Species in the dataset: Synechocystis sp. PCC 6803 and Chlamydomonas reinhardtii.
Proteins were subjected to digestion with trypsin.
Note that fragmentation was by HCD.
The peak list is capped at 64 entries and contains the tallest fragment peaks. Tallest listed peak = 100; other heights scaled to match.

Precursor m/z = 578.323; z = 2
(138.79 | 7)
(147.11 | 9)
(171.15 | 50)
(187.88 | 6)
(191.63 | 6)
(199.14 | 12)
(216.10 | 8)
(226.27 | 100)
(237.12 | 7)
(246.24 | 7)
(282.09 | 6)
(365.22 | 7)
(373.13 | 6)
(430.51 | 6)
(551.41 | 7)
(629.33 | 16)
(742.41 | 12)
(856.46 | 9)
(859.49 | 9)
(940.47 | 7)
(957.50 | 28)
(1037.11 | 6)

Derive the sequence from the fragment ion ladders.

The neutral mass calculated from the precursor m/z 578.323 and charge 2+ is 1154.631 Da.

y series, read from the C-terminus, beginning at water plus a proton (19.018):
y1 147.11: +128.09 = K
y3 365.22: +218.11 = perhaps A + F (order unknown)
y5 629.33: +264.11 = perhaps T + Y (order unknown)
y6 742.41: +113.08 = L/I
y7 856.46: +114.05 = N
y8 957.50: +101.04 = T
Difference between MH+ and the last y ion: 198.14 = tentatively V + V

Sequence with mass gaps: <198.14>TNL<264.11><218.11>K. L = Leu or Ile.

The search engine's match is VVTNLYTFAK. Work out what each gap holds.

VV weighs 198.137, for the gap of 198.14.
YT weighs 264.111, for the gap of 264.11.
FA weighs 218.106, for the gap of 218.11.
Peptide mass: 1154.634 Da (calculated).

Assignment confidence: very high, 99%
Assigned peaks: {"y1 +K": 147.11, "y3 +FA": 365.22, "y5 +YT": 629.33, "y6 +L": 742.41, "y7 +N": 856.46, "y8 +T": 957.50, "b2 +VV": 199.14, "y8-17": 940.47, "a2": 171.15, "int TN": 216.10}